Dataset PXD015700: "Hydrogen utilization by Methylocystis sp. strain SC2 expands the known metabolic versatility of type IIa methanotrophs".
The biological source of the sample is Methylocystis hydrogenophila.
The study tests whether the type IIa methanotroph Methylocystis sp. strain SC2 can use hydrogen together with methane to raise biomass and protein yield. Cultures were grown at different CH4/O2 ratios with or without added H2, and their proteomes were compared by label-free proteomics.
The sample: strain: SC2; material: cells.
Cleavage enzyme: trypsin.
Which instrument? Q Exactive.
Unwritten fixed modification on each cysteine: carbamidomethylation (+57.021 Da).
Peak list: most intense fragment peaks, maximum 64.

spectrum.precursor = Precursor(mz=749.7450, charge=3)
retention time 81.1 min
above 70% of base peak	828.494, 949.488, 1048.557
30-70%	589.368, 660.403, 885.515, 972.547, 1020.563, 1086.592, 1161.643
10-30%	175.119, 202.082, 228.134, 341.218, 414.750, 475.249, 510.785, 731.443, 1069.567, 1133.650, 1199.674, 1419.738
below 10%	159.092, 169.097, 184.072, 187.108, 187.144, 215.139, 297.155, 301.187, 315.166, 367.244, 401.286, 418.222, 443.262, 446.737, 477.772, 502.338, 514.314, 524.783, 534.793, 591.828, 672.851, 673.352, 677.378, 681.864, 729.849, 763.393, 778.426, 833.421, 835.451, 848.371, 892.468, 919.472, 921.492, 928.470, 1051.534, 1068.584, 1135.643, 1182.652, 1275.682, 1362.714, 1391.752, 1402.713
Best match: RPIFYTGGGVINSGPAASTLLR (confidence 0.99)
Mods: none
Elemental formula: C101H163N29O29
Error: -1.8 ppm
Cleavages seen: 18 of 21
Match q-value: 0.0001
Labelled peaks: [(1048.557, "b10"), (828.494, "y8"), (949.488, "b9"), (1086.592, "y11"), (885.515, "y9"), (972.547, "y10"), (1020.563, "a10"), (1161.643, "b11"), (660.403, "y6"), (589.368, "y5"), (414.750, "y8^2+"), (731.443, "y7"), (1133.650, "a11"), (1069.567, "y11-NH3"), (1419.738, "b14"), (1199.674, "y12"), (475.249, "b9^2+"), (202.082, "int. NS"), (175.119, "y1"), (228.134, "int. IN"), (1275.682, "b12"), (1182.652, "y12-NH3"), (524.783, "b10^2+"), (446.737, "b8^2+"), (187.144, "int. TL-CO"), (502.338, "y4"), (892.468, "b8"), (169.097, "int. PA"), (1068.584, "y11-H2O"), (778.426, "b6"), (677.378, "b5"), (681.864, "b13^2+"), (835.451, "b7"), (215.139, "int. TL"), (673.352, "b13-NH3^2+"), (514.314, "b4"), (534.793, "y11-H2O^2+"), (297.155, "int. GPAA"), (1362.714, "b13"), (1391.752, "a14"), (401.286, "y3"), (184.072, "int. NS-H2O"), (367.244, "b3"), (418.222, "b7^2+"), (443.262, "y9^2+"), (1402.713, "b14-NH3"), (921.492, "a9"), (315.166, "int. INS"), (477.772, "y10-H2O^2+"), (672.851, "b13-H2O^2+"), (591.828, "y12-NH3^2+")]